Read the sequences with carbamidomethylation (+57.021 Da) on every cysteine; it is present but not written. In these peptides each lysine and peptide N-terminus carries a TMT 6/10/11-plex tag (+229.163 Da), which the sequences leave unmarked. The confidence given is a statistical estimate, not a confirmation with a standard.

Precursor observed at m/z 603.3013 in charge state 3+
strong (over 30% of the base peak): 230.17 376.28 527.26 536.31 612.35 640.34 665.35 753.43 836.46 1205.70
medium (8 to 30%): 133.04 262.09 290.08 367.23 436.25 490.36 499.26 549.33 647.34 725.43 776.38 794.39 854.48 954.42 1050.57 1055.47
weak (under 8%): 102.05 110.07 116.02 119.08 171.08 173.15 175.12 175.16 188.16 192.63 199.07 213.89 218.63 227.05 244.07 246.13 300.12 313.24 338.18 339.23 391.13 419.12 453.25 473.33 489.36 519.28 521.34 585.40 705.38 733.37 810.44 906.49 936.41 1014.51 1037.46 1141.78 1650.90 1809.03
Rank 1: HCLLTCEECK
Confidence in the match: 99%
Mods: only the fixed ones; Calculated monoisotopic mass: 1806.8832 Da; Mass error: -0.6 ppm; Matched intensity: 80%; Backbone bonds with an ion: 9 of 9; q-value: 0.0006; Source protein: OCIA domain-containing protein 2 (OCIAD2, Q56VL3); Taxon: Homo sapiens; Observed mass: 1806.882 Da; Residues whose order the peaks leave open: none
Identified fragments:
527.26 → b2
640.34 → b3
612.35 → a3
376.28 → y1
536.31 → y2
230.17 → whole tag
665.35 → y3
753.43 → b4
836.46 → b5-H2O
367.23 → b1
499.26 → a2
133.04 → C(cam) immonium
794.39 → y4
954.42 → y5
725.43 → a4
1055.47 → y6
262.09 → int TC
776.38 → y4-H2O
647.34 → y3-H2O
854.48 → b5
290.08 → int CE
102.05 → E immonium
339.23 → a1
519.28 → y2-NH3
110.07 → H immonium
419.12 → int CEE
1014.51 → b6
936.41 → y5-H2O
391.13 → int TCE
1037.46 → y6-H2O
244.07 → int TC-H2O

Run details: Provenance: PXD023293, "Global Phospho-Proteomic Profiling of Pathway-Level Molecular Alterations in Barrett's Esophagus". Biological source: Homo sapiens. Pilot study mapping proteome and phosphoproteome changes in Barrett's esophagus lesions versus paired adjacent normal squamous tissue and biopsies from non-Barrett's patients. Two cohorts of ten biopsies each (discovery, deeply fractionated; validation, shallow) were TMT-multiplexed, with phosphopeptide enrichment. Digestion of the proteins employed trypsin. Acquisition instrument: Q Exactive HF-X. These are deconvoluted peaks, so an ion of higher charge, the precursor included, can appear at its 1+ m/z.